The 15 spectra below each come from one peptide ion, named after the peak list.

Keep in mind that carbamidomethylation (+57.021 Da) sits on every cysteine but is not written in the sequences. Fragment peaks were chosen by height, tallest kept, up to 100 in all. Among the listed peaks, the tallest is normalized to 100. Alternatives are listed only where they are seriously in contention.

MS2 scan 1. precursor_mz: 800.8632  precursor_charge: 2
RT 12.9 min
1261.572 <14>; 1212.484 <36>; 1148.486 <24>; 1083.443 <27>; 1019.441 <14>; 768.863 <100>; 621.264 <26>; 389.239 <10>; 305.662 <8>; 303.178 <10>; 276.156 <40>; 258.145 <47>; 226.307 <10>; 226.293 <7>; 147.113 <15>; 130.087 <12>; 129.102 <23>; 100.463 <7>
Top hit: YGREDVTM[+15.9949]DEIEK
Probability: 0.90
Modifications: oxidation on M8; Calculated monoisotopic mass: 1599.7087 Da; Bond coverage: 5 of 12; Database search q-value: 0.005; Observed mass: 1599.712 Da; Order not fixed by the main ion series: Y1-D5, V6-D9
Interpreted peaks:
m/z 147.113: y1
m/z 276.156: y2
m/z 389.239: y3
m/z 621.264: b5
m/z 1083.443: b9
m/z 1212.484: b10
m/z 129.102: y1-H2O
m/z 130.087: y1-NH3
m/z 258.145: y2-H2O
m/z 1019.441: b9-CH4SO
m/z 1148.486: b10-CH4SO
m/z 1261.572: b11-CH4SO
m/z 768.863: precursor-CH4SO^2

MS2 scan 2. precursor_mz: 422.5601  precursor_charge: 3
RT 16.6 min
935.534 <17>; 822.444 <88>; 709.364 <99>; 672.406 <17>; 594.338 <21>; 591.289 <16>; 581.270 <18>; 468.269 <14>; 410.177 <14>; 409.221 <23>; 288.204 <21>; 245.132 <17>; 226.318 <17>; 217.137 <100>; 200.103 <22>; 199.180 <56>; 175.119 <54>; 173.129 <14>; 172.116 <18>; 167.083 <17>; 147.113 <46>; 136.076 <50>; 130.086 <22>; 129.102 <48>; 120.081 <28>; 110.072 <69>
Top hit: AQMLLDQYRK
Probability: 0.99
Modifications: none; Calculated monoisotopic mass: 1264.6598 Da; Bond coverage: 6 of 9; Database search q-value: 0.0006; Observed mass: 1264.658 Da; Order not fixed by the main ion series: A1-Q2, Q7-R9
Interpreted peaks:
m/z 147.113: y1
m/z 594.338: y4
m/z 709.364: y5
m/z 822.444: y6
m/z 935.534: y7
m/z 468.269: y7^2
m/z 200.103: b2
m/z 129.102: y1-H2O
m/z 130.086: y1-NH3
m/z 217.137: internal-ML-CO
m/z 245.132: internal-ML
m/z 136.076: imm. Y

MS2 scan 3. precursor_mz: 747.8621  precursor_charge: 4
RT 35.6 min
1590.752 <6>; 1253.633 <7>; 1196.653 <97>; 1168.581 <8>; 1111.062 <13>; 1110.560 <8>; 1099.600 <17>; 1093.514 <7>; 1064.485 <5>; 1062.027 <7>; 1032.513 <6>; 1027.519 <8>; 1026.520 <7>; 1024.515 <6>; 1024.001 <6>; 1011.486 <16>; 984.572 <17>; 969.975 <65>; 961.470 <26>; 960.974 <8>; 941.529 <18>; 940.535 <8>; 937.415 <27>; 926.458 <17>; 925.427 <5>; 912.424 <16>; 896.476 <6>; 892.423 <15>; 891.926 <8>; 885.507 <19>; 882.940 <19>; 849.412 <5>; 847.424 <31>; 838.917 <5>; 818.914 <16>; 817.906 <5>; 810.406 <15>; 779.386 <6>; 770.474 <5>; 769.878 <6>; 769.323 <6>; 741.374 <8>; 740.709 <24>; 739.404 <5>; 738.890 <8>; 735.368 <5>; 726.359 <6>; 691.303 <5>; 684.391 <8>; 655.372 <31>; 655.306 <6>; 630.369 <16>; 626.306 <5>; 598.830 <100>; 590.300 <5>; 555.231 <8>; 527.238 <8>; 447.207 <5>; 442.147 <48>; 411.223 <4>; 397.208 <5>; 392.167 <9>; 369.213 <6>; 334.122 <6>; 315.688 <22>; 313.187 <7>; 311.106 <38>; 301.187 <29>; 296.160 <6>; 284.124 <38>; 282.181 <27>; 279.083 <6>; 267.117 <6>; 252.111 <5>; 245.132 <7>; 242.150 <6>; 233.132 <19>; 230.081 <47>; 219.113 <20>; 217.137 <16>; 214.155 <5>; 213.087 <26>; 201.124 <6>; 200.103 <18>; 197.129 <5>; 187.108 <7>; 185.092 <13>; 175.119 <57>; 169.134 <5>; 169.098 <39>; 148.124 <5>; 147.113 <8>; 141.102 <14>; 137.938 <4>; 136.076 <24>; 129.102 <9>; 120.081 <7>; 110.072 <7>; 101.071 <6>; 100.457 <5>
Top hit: YM[+15.9949]MIVDPAISSAGPAGSYRPYDEGLRR
Probability: 0.95
Modifications: oxidation on M2; Calculated monoisotopic mass: 2987.4270 Da; Bond coverage: 13 of 26; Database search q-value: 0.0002; Observed mass: 2987.419 Da; Order not fixed by the main ion series: Y1-M2, V5-D6, P14-D22, E23-R26
Interpreted peaks:
m/z 175.119: y1
m/z 630.369: y5
m/z 315.688: y5^2
m/z 818.914: y14^2
m/z 847.424: y15^2
m/z 882.940: y16^2
m/z 926.458: y17^2
m/z 969.975: y18^2
m/z 1026.520: y19^2
m/z 1062.027: y20^2
m/z 1110.560: y21^2
m/z 740.709: y21^3
m/z 311.106: b2
m/z 442.147: b3
m/z 555.231: b4
m/z 769.323: b6
m/z 937.415: b8
m/z 726.359: y12-NH3^2
m/z 810.406: y14-NH3^2
m/z 838.917: y15-NH3^2
m/z 960.974: y18-H2O^2
m/z 961.470: y18-NH3^2
m/z 590.300: b5-CH4SO
m/z 527.238: a4
m/z 282.181: internal-PAI
m/z 284.124: internal-DPA
m/z 369.213: internal-PAIS
m/z 392.167: internal-M[+15.9949]MI
m/z 397.208: internal-DPAI
m/z 136.076: imm. Y
m/z 1111.062: y21^2 isotope

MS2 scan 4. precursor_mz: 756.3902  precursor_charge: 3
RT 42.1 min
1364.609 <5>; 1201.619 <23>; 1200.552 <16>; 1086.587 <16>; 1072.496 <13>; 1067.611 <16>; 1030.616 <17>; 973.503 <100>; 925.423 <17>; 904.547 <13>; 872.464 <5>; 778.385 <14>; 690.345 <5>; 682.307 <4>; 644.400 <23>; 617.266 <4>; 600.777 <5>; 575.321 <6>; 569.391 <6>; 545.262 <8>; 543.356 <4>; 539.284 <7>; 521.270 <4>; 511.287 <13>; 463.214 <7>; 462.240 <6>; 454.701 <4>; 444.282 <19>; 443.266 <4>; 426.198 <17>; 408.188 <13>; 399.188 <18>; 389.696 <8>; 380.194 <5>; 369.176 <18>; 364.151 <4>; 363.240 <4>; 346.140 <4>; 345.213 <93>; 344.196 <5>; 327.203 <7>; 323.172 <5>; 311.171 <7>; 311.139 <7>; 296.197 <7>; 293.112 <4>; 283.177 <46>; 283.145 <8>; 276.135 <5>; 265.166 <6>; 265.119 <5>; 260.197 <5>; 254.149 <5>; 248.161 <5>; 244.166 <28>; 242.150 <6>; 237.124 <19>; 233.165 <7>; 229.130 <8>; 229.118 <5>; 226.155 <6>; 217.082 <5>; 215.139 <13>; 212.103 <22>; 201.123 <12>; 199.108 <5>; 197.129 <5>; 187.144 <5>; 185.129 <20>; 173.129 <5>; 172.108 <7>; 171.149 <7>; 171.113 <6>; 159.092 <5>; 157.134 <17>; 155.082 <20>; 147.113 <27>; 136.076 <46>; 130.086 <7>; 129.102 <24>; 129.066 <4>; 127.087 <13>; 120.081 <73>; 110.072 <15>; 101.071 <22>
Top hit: IAVDHNQM[+15.9949]FQYFITVVPTK
Probability: 0.99
Modifications: oxidation on M8; Calculated monoisotopic mass: 2266.1456 Da; Bond coverage: 12 of 18; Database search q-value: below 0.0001; Observed mass: 2266.149 Da; Order not fixed by the main ion series: I1-A2, V3-Q7, F12-I13
Interpreted peaks:
m/z 147.113: y1
m/z 248.161: y2
m/z 345.213: y3
m/z 444.282: y4
m/z 543.356: y5
m/z 644.400: y6
m/z 904.547: y8
m/z 1067.611: y9
m/z 185.129: b2
m/z 778.385: b7
m/z 389.696: b7^2
m/z 925.423: b8
m/z 463.214: b8^2
m/z 1072.496: b9
m/z 1200.552: b10
m/z 600.777: b10^2
m/z 682.307: b11^2
m/z 129.102: y1-H2O
m/z 130.086: y1-NH3
m/z 327.203: y3-H2O
m/z 454.701: b8-NH3^2
m/z 157.134: a2
m/z 171.113: internal-AV
m/z 173.129: internal-TV-CO
m/z 187.144: internal-IT-CO
m/z 197.129: internal-VP
m/z 199.108: internal-PT
m/z 201.123: internal-TV
m/z 215.139: internal-IT
m/z 276.135: internal-FQ
m/z 283.145: internal-YF-CO
m/z 296.197: internal-VVP
m/z 311.139: internal-YF
m/z 101.071: imm. Q
m/z 110.072: imm. H
m/z 120.081: imm. F
m/z 136.076: imm. Y

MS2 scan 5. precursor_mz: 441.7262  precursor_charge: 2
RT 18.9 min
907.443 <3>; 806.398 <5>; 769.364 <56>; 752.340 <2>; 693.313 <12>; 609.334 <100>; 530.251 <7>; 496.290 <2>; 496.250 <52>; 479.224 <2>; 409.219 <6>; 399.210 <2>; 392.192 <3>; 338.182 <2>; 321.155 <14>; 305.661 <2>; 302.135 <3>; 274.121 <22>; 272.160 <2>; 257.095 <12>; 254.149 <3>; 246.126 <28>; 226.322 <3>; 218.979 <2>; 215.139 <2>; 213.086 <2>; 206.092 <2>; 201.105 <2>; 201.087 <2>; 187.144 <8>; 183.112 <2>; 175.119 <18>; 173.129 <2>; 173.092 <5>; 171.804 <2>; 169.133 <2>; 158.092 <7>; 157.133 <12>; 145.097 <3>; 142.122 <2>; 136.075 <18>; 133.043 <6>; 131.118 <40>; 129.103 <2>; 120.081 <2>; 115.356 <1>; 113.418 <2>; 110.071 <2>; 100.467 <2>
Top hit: LCLSAYR
Probability: 0.90
Modifications: only the fixed ones; Calculated monoisotopic mass: 881.4429 Da; Bond coverage: 6 of 6; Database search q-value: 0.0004; Observed mass: 881.438 Da; Order not fixed by the main ion series: none
Interpreted peaks:
m/z 175.119: y1
m/z 338.182: y2
m/z 409.219: y3
m/z 496.250: y4
m/z 609.334: y5
m/z 769.364: y6
m/z 274.121: b2
m/z 158.092: y1-NH3
m/z 321.155: y2-NH3
m/z 392.192: y3-NH3
m/z 479.224: y4-NH3
m/z 752.340: y6-NH3
m/z 246.126: a2
m/z 254.149: internal-LSA-H2O
m/z 272.160: internal-LSA
m/z 133.043: imm. C(cam)
m/z 136.075: imm. Y

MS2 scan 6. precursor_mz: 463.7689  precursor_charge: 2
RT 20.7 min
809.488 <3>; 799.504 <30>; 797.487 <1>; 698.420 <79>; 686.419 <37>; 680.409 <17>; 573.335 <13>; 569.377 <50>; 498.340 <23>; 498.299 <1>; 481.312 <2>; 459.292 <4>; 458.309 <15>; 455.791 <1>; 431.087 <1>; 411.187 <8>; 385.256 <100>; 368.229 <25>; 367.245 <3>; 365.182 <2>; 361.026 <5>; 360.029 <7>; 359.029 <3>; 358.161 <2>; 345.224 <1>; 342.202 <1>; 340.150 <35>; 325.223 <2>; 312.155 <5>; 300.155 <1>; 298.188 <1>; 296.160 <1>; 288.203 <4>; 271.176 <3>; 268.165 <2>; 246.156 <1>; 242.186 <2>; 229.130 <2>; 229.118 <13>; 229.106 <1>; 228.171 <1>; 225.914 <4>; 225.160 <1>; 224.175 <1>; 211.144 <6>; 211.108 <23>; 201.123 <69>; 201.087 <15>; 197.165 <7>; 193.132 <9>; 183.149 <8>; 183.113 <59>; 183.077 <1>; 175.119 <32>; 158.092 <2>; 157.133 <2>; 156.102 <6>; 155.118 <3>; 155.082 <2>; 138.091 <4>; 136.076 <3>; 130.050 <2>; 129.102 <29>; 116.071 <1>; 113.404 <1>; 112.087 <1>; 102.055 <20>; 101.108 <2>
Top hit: EVEAIPLR
Probability: 0.99
Modifications: none; Calculated monoisotopic mass: 925.5233 Da; Bond coverage: 7 of 7; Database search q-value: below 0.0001; Observed mass: 925.523 Da; Order not fixed by the main ion series: none
Interpreted peaks:
m/z 175.119: y1
m/z 288.203: y2
m/z 385.256: y3
m/z 498.340: y4
m/z 569.377: y5
m/z 698.420: y6
m/z 797.487: y7
m/z 229.118: b2
m/z 358.161: b3
m/z 158.092: y1-NH3
m/z 271.176: y2-NH3
m/z 367.245: y3-H2O
m/z 368.229: y3-NH3
m/z 481.312: y4-NH3
m/z 680.409: y6-H2O
m/z 211.108: b2-H2O
m/z 340.150: b3-H2O
m/z 411.187: b4-H2O
m/z 102.055: a1
m/z 201.123: a2
m/z 183.077: internal-EA-H2O
m/z 183.149: internal-IP-CO
m/z 201.087: internal-EA
m/z 211.144: internal-IP
m/z 300.155: internal-VEA
m/z 112.087: imm. R-NH3

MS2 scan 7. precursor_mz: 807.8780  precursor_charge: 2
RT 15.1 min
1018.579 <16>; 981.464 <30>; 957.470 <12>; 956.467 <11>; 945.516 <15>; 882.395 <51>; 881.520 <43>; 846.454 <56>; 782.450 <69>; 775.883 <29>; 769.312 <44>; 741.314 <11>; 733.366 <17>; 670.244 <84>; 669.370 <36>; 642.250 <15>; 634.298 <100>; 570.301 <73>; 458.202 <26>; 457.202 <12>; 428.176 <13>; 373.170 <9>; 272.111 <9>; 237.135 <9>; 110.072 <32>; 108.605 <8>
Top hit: [+42.0106]-SSSNDHVLVPM[+15.9949]SQR
Probability: 0.90
Modifications: acetylation on the N-terminus and oxidation on M11; Calculated monoisotopic mass: 1613.7468 Da; Bond coverage: 4 of 13; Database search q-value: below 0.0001; Observed mass: 1613.741 Da; Order not fixed by the main ion series: S1-H6, P10-R14
Interpreted peaks:
m/z 634.298: y5
m/z 733.366: y6
m/z 846.454: y7
m/z 945.516: y8
m/z 670.244: b6
m/z 769.312: b7
m/z 882.395: b8
m/z 981.464: b9
m/z 570.301: y5-CH4SO
m/z 669.370: y6-CH4SO
m/z 782.450: y7-CH4SO
m/z 881.520: y8-CH4SO
m/z 1018.579: y9-CH4SO
m/z 642.250: a6
m/z 741.314: a7
m/z 775.883: precursor-CH4SO^2
m/z 237.135: internal-HV
m/z 110.072: imm. H

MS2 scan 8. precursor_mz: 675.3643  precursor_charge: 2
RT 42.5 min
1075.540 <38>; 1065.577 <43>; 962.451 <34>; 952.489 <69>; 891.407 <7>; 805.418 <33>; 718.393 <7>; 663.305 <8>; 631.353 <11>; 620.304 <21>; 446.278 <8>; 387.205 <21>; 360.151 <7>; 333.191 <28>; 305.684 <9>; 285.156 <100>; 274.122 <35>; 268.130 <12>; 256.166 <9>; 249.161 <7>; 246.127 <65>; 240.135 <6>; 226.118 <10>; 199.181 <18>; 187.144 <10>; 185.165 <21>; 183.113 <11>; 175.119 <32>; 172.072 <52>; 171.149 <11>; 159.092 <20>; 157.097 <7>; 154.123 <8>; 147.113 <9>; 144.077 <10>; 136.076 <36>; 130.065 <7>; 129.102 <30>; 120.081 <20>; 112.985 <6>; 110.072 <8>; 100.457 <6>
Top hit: NGLIFSSGQIWK
Probability: 0.99
Modifications: none; Calculated monoisotopic mass: 1348.7139 Da; Bond coverage: 9 of 11; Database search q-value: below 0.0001; Observed mass: 1348.714 Da; Order not fixed by the main ion series: N1-G2, G8-Q9
Interpreted peaks:
m/z 147.113: y1
m/z 333.191: y2
m/z 446.278: y3
m/z 631.353: y5
m/z 718.393: y6
m/z 805.418: y7
m/z 952.489: y8
m/z 1065.577: y9
m/z 172.072: b2
m/z 285.156: b3
m/z 129.102: y1-H2O
m/z 268.130: b3-NH3
m/z 144.077: a2
m/z 360.151: internal-SSGQ
m/z 120.081: imm. F
m/z 159.092: imm. W

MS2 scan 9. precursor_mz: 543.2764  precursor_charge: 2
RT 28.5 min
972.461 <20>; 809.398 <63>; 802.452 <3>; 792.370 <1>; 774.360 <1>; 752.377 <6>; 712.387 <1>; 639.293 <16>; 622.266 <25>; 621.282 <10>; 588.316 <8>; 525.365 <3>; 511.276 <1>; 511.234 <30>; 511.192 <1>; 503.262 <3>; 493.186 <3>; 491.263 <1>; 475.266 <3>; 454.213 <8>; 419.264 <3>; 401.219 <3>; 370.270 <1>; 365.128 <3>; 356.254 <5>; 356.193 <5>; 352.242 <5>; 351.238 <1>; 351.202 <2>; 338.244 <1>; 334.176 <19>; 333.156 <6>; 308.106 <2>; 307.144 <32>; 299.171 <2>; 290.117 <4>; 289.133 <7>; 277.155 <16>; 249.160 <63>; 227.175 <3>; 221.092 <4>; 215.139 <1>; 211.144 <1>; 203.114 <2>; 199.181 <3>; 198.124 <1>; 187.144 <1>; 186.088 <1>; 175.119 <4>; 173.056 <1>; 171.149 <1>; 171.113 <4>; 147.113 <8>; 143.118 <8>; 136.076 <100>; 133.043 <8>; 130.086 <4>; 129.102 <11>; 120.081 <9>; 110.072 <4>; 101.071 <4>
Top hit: LYGIQGFCK
Probability: 0.99
Modifications: only the fixed ones; Calculated monoisotopic mass: 1084.5376 Da; Bond coverage: 8 of 8; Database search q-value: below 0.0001; Observed mass: 1084.538 Da; Order not fixed by the main ion series: none
Interpreted peaks:
m/z 147.113: y1
m/z 307.144: y2
m/z 454.213: y3
m/z 511.234: y4
m/z 639.293: y5
m/z 752.377: y6
m/z 809.398: y7
m/z 972.461: y8
m/z 277.155: b2
m/z 334.176: b3
m/z 129.102: y1-H2O
m/z 130.086: y1-NH3
m/z 289.133: y2-H2O
m/z 290.117: y2-NH3
m/z 622.266: y5-NH3
m/z 792.370: y7-NH3
m/z 249.160: a2
m/z 143.118: internal-GI-CO
m/z 171.113: internal-GI
m/z 186.088: internal-QG
m/z 221.092: internal-YG
m/z 299.171: internal-GIQ
m/z 308.106: internal-FC
m/z 333.156: internal-QGF
m/z 356.193: internal-GIQG
m/z 365.128: internal-GFC
m/z 493.186: internal-QGFC
m/z 101.071: imm. Q
m/z 120.081: imm. F
m/z 133.043: imm. C(cam)
m/z 136.076: imm. Y

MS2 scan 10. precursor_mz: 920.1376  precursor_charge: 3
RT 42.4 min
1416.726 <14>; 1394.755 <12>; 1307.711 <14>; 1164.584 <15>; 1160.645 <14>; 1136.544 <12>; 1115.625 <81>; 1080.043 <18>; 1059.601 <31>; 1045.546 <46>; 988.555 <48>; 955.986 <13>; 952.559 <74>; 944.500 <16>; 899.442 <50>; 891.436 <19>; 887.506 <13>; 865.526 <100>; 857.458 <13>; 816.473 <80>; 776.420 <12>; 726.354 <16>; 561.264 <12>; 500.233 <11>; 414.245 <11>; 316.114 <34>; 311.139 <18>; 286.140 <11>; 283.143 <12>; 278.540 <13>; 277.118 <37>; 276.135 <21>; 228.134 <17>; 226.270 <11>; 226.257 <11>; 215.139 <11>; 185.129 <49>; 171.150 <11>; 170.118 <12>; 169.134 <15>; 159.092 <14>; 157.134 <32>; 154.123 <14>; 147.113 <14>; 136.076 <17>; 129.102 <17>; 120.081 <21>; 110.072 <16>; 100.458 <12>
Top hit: EIGHKNPSAMAVESFTATAPFVQIGR
Probability: 0.90
Modifications: none; Calculated monoisotopic mass: 2757.3908 Da; Bond coverage: 9 of 25; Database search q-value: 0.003; Observed mass: 2757.391 Da; Order not fixed by the main ion series: E1-P7, S8-A11, V12-E13, P20-R26
Interpreted peaks:
m/z 816.473: y7
m/z 887.506: y8
m/z 988.555: y9
m/z 1059.601: y10
m/z 1160.645: y11
m/z 1307.711: y12
m/z 1394.755: y13
m/z 776.420: b7
m/z 1136.544: b11
m/z 726.354: b14^2
m/z 215.139: a2
m/z 110.072: imm. H
m/z 120.081: imm. F

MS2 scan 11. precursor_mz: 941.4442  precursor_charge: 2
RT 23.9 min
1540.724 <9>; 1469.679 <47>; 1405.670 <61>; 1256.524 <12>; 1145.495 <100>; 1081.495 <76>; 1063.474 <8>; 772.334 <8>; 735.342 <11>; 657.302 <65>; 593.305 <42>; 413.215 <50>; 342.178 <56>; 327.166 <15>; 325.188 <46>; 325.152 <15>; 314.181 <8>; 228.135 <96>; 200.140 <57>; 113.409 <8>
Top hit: NLNAPVQPFEDPEHM[+15.9949]K
Probability: 0.90
Modifications: oxidation on M15; Calculated monoisotopic mass: 1880.8727 Da; Bond coverage: 6 of 15; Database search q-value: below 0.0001; Observed mass: 1880.874 Da; Order not fixed by the main ion series: N1-L2, P5-Q7, P8-E10, P12-K16
Interpreted peaks:
m/z 657.302: y5
m/z 772.334: y6
m/z 1145.495: y9
m/z 1469.679: y12
m/z 735.342: y12^2
m/z 1540.724: y13
m/z 228.135: b2
m/z 342.178: b3
m/z 413.215: b4
m/z 593.305: y5-CH4SO
m/z 1081.495: y9-CH4SO
m/z 1256.524: y10-NH3
m/z 1405.670: y12-CH4SO
m/z 325.152: b3-NH3
m/z 200.140: a2
m/z 314.181: a3
m/z 325.188: internal-PVQ

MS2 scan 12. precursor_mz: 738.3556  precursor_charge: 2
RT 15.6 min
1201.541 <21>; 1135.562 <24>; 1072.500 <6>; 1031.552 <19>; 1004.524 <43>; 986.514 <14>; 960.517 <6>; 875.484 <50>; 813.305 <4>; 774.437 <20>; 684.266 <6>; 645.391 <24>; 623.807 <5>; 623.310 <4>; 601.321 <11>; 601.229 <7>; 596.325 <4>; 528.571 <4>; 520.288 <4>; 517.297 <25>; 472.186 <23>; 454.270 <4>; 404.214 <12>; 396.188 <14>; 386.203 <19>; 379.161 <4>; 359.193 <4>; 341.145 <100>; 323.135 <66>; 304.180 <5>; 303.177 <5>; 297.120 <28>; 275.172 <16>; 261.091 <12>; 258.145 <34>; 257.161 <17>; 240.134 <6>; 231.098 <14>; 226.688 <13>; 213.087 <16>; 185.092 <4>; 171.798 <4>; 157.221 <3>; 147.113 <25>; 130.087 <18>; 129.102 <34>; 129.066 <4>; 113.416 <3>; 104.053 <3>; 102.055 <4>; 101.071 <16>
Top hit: [-17.0265]-QTQMETEKLEQK
Probability: 0.99
Modifications: cyclisation to pyroglutamate on the N-terminus; Calculated monoisotopic mass: 1474.6974 Da; Bond coverage: 10 of 11; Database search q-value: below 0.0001; Observed mass: 1474.697 Da; Order not fixed by the main ion series: Q1-T2
Interpreted peaks:
m/z 147.113: y1
m/z 275.172: y2
m/z 404.214: y3
m/z 517.297: y4
m/z 645.391: y5
m/z 774.437: y6
m/z 875.484: y7
m/z 1004.524: y8
m/z 1135.562: y9
m/z 213.087: b2
m/z 341.145: b3
m/z 472.186: b4
m/z 601.229: b5
m/z 1072.500: b9
m/z 1201.541: b10
m/z 129.102: y1-H2O
m/z 130.087: y1-NH3
m/z 257.161: y2-H2O
m/z 258.145: y2-NH3
m/z 386.203: y3-H2O
m/z 986.514: y8-H2O
m/z 623.310: y10-H2O^2
m/z 623.807: y10-NH3^2
m/z 323.135: b3-H2O
m/z 684.266: b6-H2O
m/z 813.305: b7-H2O
m/z 185.092: a2
m/z 231.098: internal-ET
m/z 261.091: internal-ME
m/z 359.193: internal-TEK
m/z 101.071: imm. Q
m/z 102.055: imm. E
m/z 104.053: imm. M

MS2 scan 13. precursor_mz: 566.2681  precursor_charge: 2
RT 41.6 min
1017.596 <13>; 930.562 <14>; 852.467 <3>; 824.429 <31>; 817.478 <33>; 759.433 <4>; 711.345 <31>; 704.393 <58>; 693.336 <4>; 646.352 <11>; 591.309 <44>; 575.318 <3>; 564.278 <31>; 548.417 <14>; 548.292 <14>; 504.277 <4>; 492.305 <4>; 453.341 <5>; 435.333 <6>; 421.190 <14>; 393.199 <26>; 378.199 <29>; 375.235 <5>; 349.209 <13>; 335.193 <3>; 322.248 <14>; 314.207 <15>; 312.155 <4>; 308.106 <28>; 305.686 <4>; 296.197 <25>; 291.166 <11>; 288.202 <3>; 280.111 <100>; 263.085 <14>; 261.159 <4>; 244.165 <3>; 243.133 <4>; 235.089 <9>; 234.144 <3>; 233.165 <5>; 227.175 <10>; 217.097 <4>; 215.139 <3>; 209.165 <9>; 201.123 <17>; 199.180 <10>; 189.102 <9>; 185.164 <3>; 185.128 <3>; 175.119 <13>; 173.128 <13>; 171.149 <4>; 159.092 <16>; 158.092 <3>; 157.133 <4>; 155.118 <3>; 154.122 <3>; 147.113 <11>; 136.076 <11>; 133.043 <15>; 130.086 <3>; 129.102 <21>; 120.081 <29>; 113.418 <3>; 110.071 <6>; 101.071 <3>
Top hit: CFLFWSGSK
Probability: 0.99
Modifications: only the fixed ones; Calculated monoisotopic mass: 1130.5219 Da; Bond coverage: 7 of 8; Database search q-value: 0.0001; Observed mass: 1130.522 Da; Order not fixed by the main ion series: C1-F2
Interpreted peaks:
m/z 147.113: y1
m/z 234.144: y2
m/z 291.166: y3
m/z 378.199: y4
m/z 564.278: y5
m/z 711.345: y6
m/z 824.429: y7
m/z 308.106: b2
m/z 421.190: b3
m/z 129.102: y1-H2O
m/z 130.086: y1-NH3
m/z 693.336: y6-H2O
m/z 133.043: a1
m/z 280.111: a2
m/z 393.199: a3
m/z 233.165: internal-FL-CO
m/z 261.159: internal-FL
m/z 120.081: imm. F
m/z 159.092: imm. W

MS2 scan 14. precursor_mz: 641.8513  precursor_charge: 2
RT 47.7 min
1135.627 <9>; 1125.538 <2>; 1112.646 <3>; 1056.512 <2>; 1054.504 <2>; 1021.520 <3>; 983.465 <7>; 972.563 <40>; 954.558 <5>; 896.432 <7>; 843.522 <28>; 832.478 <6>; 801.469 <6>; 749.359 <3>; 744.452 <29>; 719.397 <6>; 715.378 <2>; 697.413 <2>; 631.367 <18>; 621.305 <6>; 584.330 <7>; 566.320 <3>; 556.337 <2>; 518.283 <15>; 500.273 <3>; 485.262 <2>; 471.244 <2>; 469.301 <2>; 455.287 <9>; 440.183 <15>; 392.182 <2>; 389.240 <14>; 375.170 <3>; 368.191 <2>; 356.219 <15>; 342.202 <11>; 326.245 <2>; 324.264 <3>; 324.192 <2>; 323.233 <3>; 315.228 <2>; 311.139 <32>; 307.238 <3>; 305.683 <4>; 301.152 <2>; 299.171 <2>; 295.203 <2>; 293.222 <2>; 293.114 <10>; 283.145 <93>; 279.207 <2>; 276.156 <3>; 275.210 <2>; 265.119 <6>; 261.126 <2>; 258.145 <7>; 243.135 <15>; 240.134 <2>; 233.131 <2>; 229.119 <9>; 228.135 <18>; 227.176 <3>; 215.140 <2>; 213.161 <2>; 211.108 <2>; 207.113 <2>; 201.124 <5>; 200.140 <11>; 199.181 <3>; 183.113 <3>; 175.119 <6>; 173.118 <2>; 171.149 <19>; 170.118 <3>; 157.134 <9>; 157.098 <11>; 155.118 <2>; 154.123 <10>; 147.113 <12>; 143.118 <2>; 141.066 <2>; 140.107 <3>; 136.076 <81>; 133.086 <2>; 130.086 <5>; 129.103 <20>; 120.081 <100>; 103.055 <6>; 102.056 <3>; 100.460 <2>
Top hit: FYEVLLELEK
Probability: 0.99
Modifications: none; Calculated monoisotopic mass: 1281.6857 Da; Bond coverage: 9 of 9; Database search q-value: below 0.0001; Observed mass: 1281.688 Da; Order not fixed by the main ion series: none
Interpreted peaks:
m/z 147.113: y1
m/z 276.156: y2
m/z 389.240: y3
m/z 518.283: y4
m/z 631.367: y5
m/z 744.452: y6
m/z 843.522: y7
m/z 972.563: y8
m/z 1135.627: y9
m/z 311.139: b2
m/z 440.183: b3
m/z 129.103: y1-H2O
m/z 130.086: y1-NH3
m/z 258.145: y2-H2O
m/z 500.273: y4-H2O
m/z 954.558: y8-H2O
m/z 283.145: a2
m/z 199.181: internal-LL-CO
m/z 201.124: internal-EV-CO
m/z 211.108: internal-EV-H2O
m/z 213.161: internal-VL
m/z 215.140: internal-LE-CO
m/z 227.176: internal-LL
m/z 229.119: internal-EV
m/z 243.135: internal-LE
m/z 265.119: internal-YE-CO
m/z 293.114: internal-YE
m/z 324.192: internal-EVL-H2O
m/z 326.245: internal-VLL
m/z 342.202: internal-EVL
m/z 356.219: internal-LLE
m/z 392.182: internal-YEV
m/z 455.287: internal-EVLL
m/z 469.301: internal-LLEL
m/z 485.262: internal-LELE
m/z 102.056: imm. E
m/z 120.081: imm. F
m/z 136.076: imm. Y

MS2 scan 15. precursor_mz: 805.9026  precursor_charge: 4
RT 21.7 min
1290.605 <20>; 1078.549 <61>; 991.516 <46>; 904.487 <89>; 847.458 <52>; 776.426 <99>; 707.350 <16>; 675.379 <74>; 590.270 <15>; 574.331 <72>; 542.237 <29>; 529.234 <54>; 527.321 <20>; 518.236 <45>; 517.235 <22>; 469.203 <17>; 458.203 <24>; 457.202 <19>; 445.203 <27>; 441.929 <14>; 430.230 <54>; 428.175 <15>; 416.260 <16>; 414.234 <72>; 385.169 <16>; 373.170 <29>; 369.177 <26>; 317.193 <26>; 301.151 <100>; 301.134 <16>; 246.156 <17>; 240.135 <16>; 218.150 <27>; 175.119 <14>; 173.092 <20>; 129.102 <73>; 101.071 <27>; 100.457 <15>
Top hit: TAQIIVNNEHPQQETPAAEASSGATTGTVAAR
Probability: 0.90
Modifications: none; Calculated monoisotopic mass: 3219.5756 Da; Bond coverage: 15 of 31; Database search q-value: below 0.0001; Observed mass: 3219.581 Da; Order not fixed by the main ion series: T1-A2, V6-A20, G27-T28
Interpreted peaks:
m/z 175.119: y1
m/z 246.156: y2
m/z 317.193: y3
m/z 416.260: y4
m/z 574.331: y6
m/z 675.379: y7
m/z 776.426: y8
m/z 847.458: y9
m/z 904.487: y10
m/z 991.516: y11
m/z 1078.549: y12
m/z 173.092: b2
m/z 301.151: b3
m/z 414.234: b4
m/z 527.321: b5
m/z 240.135: internal-PAA
m/z 369.177: internal-PAAE
m/z 457.202: internal-VNNE
m/z 101.071: imm. Q

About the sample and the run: The sample was taken from Mus musculus. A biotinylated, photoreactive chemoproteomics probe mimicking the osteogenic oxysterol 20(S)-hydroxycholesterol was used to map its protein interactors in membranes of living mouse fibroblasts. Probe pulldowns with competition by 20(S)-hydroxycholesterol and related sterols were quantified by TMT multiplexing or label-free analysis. Sample details: strain: NIH3T3; material: cell lysate; extract: biotinylated 20(S)-hydroxycholesterol probe pulldown. Proteins were subjected to digestion with trypsin. For these spectra the fragmentation method was HCD.